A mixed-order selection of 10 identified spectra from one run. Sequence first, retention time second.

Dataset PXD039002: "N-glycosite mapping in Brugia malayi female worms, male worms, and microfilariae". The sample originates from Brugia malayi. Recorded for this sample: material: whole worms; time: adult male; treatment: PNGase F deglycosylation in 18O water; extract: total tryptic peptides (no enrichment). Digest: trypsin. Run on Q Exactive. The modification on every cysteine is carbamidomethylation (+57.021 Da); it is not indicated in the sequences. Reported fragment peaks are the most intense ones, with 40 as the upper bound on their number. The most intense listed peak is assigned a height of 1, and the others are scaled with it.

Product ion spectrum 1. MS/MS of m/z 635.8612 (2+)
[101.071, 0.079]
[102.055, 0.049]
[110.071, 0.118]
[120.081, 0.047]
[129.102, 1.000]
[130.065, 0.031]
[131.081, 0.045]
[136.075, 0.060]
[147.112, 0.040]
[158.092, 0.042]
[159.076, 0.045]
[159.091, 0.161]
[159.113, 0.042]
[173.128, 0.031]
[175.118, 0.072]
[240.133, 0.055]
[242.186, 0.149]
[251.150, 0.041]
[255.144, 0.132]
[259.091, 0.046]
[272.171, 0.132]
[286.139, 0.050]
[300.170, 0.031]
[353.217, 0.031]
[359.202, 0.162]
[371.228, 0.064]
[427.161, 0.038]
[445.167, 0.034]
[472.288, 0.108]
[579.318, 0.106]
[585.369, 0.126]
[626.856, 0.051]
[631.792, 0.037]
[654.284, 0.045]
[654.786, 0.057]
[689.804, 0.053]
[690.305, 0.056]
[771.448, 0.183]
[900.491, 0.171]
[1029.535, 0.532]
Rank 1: LKEEWLLSPR
Confidence in the match: 99%
Fragment assignments: y_1 (175.12) | y_2 (272.17) | y_3 (359.20) | y_4 (472.29) | y_5 (585.37) | y_6 (771.45) | y_7 (900.49) | y_8 (1029.54) | y_9^2 (579.32) | b_2 (242.19) | b_3 (371.23) | y_1-NH3 (158.09) | y_2-NH3 (255.14) | b_3-H2O (353.22) | precursor-H2O^2 (626.86) | internal-EE (259.09) | internal-WL (300.17) | internal-EEW-H2O (427.16) | internal-EEW (445.17) | immonium E (102.06) | immonium W (159.09)
Recorded at 154.0 min

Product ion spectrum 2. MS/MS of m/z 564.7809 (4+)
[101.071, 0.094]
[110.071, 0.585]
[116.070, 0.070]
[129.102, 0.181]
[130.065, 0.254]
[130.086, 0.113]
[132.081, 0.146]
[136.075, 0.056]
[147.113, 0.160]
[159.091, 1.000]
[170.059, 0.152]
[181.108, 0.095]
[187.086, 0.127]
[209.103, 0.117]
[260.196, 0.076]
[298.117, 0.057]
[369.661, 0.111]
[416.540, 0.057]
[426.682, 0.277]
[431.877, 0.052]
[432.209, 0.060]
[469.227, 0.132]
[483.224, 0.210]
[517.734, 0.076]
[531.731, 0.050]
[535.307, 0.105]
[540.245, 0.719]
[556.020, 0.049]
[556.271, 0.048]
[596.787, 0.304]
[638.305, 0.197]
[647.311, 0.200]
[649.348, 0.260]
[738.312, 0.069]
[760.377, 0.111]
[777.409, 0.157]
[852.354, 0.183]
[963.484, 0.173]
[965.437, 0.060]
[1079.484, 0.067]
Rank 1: HAEREDNINLTWQNSSTLK
Confidence in the match: 99%
Fragment assignments: y_1 (147.11) | y_2 (260.20) | y_5 (535.31) | y_6 (649.35) | y_7 (777.41) | y_8 (963.48) | b_2 (209.10) | b_6 (738.31) | b_6^2 (369.66) | b_7 (852.35) | b_7^2 (426.68) | b_8 (965.44) | b_8^2 (483.22) | b_9 (1079.48) | b_9^2 (540.25) | b_10^2 (596.79) | b_11^2 (647.31) | b_11^3 (431.88) | y_1-H2O (129.10) | y_1-NH3 (130.09) | y_7-NH3 (760.38) | b_9-NH3^2 (531.73) | b_11-H2O^2 (638.31) | a_2 (181.11) | immonium Q (101.07) | immonium H (110.07) | immonium W (159.09) | b_11^3 M+1 (432.21)
Recorded at 151.0 min

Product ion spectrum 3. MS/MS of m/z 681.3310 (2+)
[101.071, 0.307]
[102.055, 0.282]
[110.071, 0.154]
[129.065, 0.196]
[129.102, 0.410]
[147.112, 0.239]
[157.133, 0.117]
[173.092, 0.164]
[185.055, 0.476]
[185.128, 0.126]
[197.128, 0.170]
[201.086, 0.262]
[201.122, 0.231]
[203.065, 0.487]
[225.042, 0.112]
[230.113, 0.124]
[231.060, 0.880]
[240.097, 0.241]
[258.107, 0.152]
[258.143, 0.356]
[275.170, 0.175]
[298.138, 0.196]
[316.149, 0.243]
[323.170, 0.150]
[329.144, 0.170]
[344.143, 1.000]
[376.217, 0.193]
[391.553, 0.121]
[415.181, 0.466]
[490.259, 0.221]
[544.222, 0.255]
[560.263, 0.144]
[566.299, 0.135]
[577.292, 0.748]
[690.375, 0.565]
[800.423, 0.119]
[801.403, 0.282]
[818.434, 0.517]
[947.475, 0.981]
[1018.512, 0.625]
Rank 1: DDLAEQLSNTQK
Confidence in the match: 99%
Fragment assignments: y_1 (147.11) | y_2 (275.17) | y_3 (376.22) | y_4 (490.26) | y_5 (577.29) | y_6 (690.38) | y_7 (818.43) | y_8 (947.48) | y_9 (1018.51) | y_10^2 (566.30) | b_2 (231.06) | b_3 (344.14) | b_4 (415.18) | b_5 (544.22) | y_1-H2O (129.10) | y_2-NH3 (258.14) | y_5-NH3 (560.26) | y_7-H2O (800.42) | y_7-NH3 (801.40) | a_2 (203.07) | a_3 (316.15) | internal-LA-CO (157.13) | internal-AE-CO (173.09) | internal-LA (185.13) | internal-AE (201.09) | internal-LS (201.12) | internal-TQ (230.11) | internal-EQ-H2O (240.10) | internal-EQ (258.11) | internal-AEQ (329.14) | immonium Q (101.07) | immonium E (102.06)
Recorded at 111.1 min

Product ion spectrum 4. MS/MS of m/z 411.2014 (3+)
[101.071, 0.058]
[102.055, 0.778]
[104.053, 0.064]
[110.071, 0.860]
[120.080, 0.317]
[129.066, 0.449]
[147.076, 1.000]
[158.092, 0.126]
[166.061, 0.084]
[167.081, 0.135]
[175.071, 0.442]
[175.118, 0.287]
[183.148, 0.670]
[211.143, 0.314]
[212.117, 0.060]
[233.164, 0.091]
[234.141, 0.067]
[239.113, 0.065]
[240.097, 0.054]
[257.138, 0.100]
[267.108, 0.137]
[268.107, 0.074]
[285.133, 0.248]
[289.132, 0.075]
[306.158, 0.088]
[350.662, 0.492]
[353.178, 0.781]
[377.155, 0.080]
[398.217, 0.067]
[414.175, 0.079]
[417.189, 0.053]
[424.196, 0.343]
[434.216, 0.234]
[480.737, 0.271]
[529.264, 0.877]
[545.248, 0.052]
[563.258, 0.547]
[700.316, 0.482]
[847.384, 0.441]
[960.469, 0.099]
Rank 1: SSPLFHEQMR
Confidence in the match: 99%
Fragment assignments: y_1 (175.12) | y_2 (306.16) | y_3 (434.22) | y_4 (563.26) | y_5 (700.32) | y_5^2 (350.66) | y_6 (847.38) | y_6^2 (424.20) | y_7 (960.47) | y_7^2 (480.74) | y_8^2 (529.26) | y_8^3 (353.18) | b_2 (175.07) | y_1-NH3 (158.09) | y_2-NH3 (289.13) | y_3-NH3 (417.19) | y_4-H2O (545.25) | a_2 (147.08) | internal-PL-CO (183.15) | internal-PL (211.14) | internal-HE-CO (239.11) | internal-FH-CO (257.14) | internal-HE (267.11) | internal-FH (285.13) | internal-LFH (398.22) | internal-FHE (414.18) | immonium Q (101.07) | immonium E (102.06) | immonium M (104.05) | immonium H (110.07) | immonium F (120.08)
Recorded at 141.8 min

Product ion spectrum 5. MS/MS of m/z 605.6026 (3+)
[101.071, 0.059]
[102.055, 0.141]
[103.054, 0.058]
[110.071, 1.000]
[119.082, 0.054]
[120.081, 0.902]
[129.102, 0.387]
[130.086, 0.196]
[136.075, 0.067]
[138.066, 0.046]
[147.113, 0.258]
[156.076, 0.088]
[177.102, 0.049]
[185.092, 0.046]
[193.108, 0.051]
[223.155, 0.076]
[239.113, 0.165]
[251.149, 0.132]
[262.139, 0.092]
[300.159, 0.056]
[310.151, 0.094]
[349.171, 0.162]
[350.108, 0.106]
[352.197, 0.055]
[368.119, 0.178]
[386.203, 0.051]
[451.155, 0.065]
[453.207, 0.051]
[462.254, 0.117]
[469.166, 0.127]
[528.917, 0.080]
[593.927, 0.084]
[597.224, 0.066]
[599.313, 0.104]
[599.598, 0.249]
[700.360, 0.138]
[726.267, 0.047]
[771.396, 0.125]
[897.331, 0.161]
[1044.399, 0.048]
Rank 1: DDHTQEGGGFATHLSDK
Confidence in the match: 99%
Fragment assignments: y_1 (147.11) | y_2 (262.14) | y_3 (349.17) | y_4 (462.25) | y_5 (599.31) | y_5^2 (300.16) | y_6 (700.36) | y_7 (771.40) | y_7^2 (386.20) | y_15^3 (528.92) | b_3 (368.12) | b_4 (469.17) | b_5 (597.22) | b_6 (726.27) | b_9 (897.33) | b_10 (1044.40) | y_1-H2O (129.10) | y_1-NH3 (130.09) | b_3-H2O (350.11) | b_4-H2O (451.16) | precursor-H2O^3 (599.60) | internal-HL-CO (223.16) | internal-HT (239.11) | internal-HL (251.15) | internal-ATH (310.15) | internal-THL (352.20) | internal-HLSD (453.21) | immonium Q (101.07) | immonium E (102.06) | immonium H (110.07) | immonium F (120.08)
Recorded at 137.7 min

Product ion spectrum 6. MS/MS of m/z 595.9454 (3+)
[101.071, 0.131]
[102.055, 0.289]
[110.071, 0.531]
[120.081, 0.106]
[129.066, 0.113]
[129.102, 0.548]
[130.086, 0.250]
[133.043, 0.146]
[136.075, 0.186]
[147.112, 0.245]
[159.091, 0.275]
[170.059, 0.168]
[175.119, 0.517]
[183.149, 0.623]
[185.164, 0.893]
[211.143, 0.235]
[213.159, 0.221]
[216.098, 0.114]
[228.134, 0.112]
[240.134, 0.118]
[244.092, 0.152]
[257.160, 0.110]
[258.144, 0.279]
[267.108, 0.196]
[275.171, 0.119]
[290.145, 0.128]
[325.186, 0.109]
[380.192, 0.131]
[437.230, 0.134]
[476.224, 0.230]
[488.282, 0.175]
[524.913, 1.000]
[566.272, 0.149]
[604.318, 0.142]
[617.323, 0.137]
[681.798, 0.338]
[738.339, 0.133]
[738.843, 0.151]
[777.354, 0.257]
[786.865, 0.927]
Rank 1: WLHEIDTNCENVQK
Confidence in the match: 99%
Fragment assignments: y_1 (147.11) | y_2 (275.17) | y_4 (488.28) | y_5 (617.32) | y_6 (777.35) | b_3 (437.23) | b_4 (566.27) | y_1-H2O (129.10) | y_1-NH3 (130.09) | y_2-H2O (257.16) | y_2-NH3 (258.14) | internal-LHE (380.19) | immonium Q (101.07) | immonium E (102.06) | immonium H (110.07) | immonium C(cam) (133.04) | immonium W (159.09)
Recorded at 139.1 min

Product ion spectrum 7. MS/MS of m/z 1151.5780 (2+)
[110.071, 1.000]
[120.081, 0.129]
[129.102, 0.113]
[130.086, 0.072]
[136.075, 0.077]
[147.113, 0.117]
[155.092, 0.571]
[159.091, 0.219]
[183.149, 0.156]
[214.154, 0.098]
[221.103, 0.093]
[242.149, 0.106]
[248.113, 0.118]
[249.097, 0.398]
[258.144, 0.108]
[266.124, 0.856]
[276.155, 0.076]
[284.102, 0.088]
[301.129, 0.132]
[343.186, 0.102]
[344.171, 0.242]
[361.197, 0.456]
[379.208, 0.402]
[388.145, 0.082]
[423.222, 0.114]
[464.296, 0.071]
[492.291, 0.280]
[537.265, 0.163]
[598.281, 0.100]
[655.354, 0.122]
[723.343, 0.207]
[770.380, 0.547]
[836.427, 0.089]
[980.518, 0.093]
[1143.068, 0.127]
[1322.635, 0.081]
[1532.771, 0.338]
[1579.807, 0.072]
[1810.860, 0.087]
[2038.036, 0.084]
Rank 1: HQLIYDPIGTNDVIWNFEK
Confidence in the match: 99%
Fragment assignments: y_1 (147.11) | y_2 (276.16) | y_3 (423.22) | y_4 (537.27) | y_5 (723.34) | y_6 (836.43) | y_11 (1322.64) | y_13 (1532.77) | y_15 (1810.86) | b_2 (266.12) | b_3 (379.21) | b_4 (492.29) | b_5 (655.35) | b_6 (770.38) | b_8 (980.52) | b_14 (1579.81) | y_1-H2O (129.10) | y_1-NH3 (130.09) | y_2-H2O (258.14) | b_2-H2O (248.11) | b_2-NH3 (249.10) | b_3-H2O (361.20) | a_4 (464.30) | precursor-NH3^2 (1143.07) | internal-QL-CO (214.15) | internal-QL (242.15) | internal-WN (301.13) | internal-GTND (388.15) | internal-PIGTND (598.28) | immonium H (110.07) | immonium F (120.08) | immonium Y (136.08) | immonium W (159.09)
Recorded at 162.8 min

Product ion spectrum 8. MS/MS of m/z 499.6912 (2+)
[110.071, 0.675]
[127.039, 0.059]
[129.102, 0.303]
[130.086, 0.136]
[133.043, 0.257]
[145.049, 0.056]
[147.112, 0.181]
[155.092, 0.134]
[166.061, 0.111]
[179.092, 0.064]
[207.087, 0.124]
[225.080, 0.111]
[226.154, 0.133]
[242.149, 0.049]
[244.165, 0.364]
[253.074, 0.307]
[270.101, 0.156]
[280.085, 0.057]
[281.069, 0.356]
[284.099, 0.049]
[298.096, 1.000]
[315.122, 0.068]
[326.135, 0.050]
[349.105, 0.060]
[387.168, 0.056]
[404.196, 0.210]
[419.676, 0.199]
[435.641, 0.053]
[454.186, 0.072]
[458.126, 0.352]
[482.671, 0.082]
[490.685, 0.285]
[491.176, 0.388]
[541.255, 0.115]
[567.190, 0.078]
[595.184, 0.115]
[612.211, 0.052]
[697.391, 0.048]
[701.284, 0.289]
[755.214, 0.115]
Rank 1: CHCHCPK
Confidence in the match: 99%
Fragment assignments: y_1 (147.11) | y_2 (244.17) | y_3 (404.20) | y_4 (541.26) | y_5 (701.28) | y_6^2 (419.68) | b_2 (298.10) | b_3 (458.13) | b_4 (595.18) | b_5 (755.21) | y_1-H2O (129.10) | y_1-NH3 (130.09) | y_2-H2O (226.15) | y_3-NH3 (387.17) | b_2-H2O (280.09) | a_1 (133.04) | a_2 (270.10) | a_4 (567.19) | precursor-H2O^2 (490.69) | precursor-NH3^2 (491.18) | immonium H (110.07)
Recorded at 4.8 min

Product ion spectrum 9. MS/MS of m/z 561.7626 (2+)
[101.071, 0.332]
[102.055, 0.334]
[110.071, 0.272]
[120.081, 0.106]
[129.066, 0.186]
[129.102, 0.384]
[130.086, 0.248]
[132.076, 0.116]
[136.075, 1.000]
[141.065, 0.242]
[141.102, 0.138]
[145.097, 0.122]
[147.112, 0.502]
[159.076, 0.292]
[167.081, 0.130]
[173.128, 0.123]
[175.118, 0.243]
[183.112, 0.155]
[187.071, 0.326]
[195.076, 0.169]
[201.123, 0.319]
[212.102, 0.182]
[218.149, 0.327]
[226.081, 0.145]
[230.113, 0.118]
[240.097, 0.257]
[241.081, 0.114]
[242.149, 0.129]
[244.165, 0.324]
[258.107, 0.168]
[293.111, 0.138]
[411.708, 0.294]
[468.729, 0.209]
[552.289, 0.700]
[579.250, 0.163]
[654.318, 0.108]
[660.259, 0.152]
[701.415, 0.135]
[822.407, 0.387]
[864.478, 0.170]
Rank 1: GENPASDHAPK
Confidence in the match: 99%
Fragment assignments: y_1 (147.11) | y_2 (244.17) | y_6 (654.32) | y_8 (822.41) | y_8^2 (411.71) | y_9^2 (468.73) | b_2 (187.07) | y_1-H2O (129.10) | y_1-NH3 (130.09) | a_2 (159.08) | internal-PASDHA (579.25) | immonium E (102.06) | immonium H (110.07)
Recorded at 116.2 min

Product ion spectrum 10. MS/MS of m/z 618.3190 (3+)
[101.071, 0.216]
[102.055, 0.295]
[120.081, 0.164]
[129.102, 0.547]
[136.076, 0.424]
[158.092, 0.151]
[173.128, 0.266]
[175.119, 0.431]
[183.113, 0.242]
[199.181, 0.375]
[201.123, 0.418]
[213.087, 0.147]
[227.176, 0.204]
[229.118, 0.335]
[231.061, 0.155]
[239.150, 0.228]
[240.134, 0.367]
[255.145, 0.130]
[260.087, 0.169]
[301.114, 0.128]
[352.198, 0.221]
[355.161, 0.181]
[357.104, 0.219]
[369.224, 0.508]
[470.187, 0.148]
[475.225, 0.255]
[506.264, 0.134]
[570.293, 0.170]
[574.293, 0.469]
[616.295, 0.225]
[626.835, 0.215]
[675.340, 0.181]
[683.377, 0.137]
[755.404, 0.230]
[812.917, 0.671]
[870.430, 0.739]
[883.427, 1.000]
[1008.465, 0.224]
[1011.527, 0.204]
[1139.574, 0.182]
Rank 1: IDDGSLIQKPSSNEPPR
Confidence in the match: 99%
Fragment assignments: y_1 (175.12) | y_3 (369.22) | y_8 (883.43) | y_9 (1011.53) | y_9^2 (506.26) | y_10 (1139.57) | y_10^2 (570.29) | y_11^2 (626.84) | y_12^2 (683.38) | y_14^2 (755.40) | y_15^2 (812.92) | y_16^2 (870.43) | b_2 (229.12) | y_1-NH3 (158.09) | y_2-NH3 (255.15) | y_3-NH3 (352.20) | b_5-H2O (470.19) | a_2 (201.12) | internal-LI-CO (199.18) | internal-LI (227.18) | internal-DD (231.06) | internal-DGS (260.09) | immonium Q (101.07) | immonium E (102.06)
Recorded at 129.6 min